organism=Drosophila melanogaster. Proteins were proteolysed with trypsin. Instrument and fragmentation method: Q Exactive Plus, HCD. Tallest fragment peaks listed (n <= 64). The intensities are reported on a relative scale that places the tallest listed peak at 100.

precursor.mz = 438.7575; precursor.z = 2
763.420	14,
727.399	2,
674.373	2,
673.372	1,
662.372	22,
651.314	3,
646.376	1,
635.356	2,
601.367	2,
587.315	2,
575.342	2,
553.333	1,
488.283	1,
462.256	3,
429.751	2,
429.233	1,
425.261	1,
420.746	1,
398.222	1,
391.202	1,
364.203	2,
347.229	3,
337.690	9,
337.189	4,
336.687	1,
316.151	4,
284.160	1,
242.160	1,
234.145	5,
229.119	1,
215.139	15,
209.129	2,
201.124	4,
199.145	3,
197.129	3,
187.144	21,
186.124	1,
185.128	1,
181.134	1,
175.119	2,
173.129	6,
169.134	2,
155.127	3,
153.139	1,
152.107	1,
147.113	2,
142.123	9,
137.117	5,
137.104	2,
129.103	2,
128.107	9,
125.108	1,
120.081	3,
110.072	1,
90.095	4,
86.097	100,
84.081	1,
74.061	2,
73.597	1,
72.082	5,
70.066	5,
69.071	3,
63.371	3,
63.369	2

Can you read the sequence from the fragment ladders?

Converting the precursor at m/z 438.7575 (2+) to neutral mass gives 875.500 Da.

y series read C-terminus first; origin at water plus a proton (19.018):
y1 147.113: +128.095 = K
y2 234.145: +87.032 = S
y3 347.229: +113.084 = L/I
y4 462.256: +115.027 = D
y5 575.342: +113.086 = L/I
y6 662.372: +87.030 = S
y7 763.420: +101.048 = T
Intact peptide (MH+) less the final y ion: 113.09 = L/I

Peptide match ITSLDLSK; calc. mass 875.496 Da. The steps do not tell L from I, so the letters chosen there are not shown by the ladders.

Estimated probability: 0.99
Labelled peaks: 74.06 imm. T, 84.08 imm. K-NH3, 86.10 imm. L/I, 129.10 y_1-H2O+, 147.11 y_1+, 173.13 internal SL-CO, 187.14 a_2+, 197.13 b_2-H2O+, 201.12 internal SL, 215.14 b_2+, 229.12 internal LD, 234.15 y_2+, 284.16 b_3-H2O+, 316.15 internal SLD, 347.23 y_3+, 429.23 internal SLDL, 429.75 precursor-H2O++, 462.26 y_4+, 575.34 y_5+, 662.37 y_6+, 763.42 y_7+